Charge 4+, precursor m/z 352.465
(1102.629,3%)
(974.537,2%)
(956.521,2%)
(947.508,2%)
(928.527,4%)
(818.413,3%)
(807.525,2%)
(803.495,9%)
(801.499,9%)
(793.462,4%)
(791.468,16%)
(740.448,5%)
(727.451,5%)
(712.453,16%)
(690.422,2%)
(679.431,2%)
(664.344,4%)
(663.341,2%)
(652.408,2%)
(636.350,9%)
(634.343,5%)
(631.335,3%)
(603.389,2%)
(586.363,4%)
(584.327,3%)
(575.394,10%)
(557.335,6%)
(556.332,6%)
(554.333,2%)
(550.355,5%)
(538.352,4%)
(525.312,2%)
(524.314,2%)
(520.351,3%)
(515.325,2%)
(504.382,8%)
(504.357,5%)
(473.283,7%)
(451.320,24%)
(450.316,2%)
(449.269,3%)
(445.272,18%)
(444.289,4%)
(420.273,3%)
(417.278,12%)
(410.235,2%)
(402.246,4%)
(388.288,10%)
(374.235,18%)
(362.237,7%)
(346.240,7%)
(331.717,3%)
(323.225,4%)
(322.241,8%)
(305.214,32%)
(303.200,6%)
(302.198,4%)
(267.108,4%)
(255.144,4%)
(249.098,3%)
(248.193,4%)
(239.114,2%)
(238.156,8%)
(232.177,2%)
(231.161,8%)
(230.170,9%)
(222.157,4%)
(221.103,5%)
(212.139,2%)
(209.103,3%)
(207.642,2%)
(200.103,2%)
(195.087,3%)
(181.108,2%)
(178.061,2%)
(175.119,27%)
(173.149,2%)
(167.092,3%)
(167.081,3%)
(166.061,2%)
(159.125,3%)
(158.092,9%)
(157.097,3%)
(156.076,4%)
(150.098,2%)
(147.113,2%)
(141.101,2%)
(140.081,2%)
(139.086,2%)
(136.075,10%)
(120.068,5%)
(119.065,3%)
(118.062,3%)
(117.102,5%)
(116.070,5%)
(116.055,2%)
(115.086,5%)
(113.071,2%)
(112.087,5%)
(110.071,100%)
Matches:
- (+304.21)-RAAHESK(+304.21) | highly likely
Mods: a TMTpro tag on the N-terminus and a TMTpro tag on K7; Calculated monoisotopic mass: 1405.8287 Da; Matched intensity: 36%; Cleavages seen: 5 of 6; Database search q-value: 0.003; Neutral mass: 1405.831 Da; Order not shown by the fragments: none
Marked peaks: 110.071 [immonium H]; 112.087 [immonium R-NH3]; 231.161 [b1++]; 302.198 [b3++]; 305.214 [tag ion]; 451.320 [y1]; 504.357 [a2]; 515.325 [b2-NH3]; 538.352 [y2]; 575.394 [a3]; 586.363 [b3-NH3]; 603.389 [b3]; 712.453 [a4]; 740.448 [b4]; 928.527 [a6]; 956.521 [b6]

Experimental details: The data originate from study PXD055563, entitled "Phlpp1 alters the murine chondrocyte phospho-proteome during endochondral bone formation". The sample originates from Mus musculus. Conditions of this sample: material: chondrocytes; extract: total protein (unenriched); fraction: 04. The protease here was trypsin. Spectra were acquired on Orbitrap Fusion Lumos.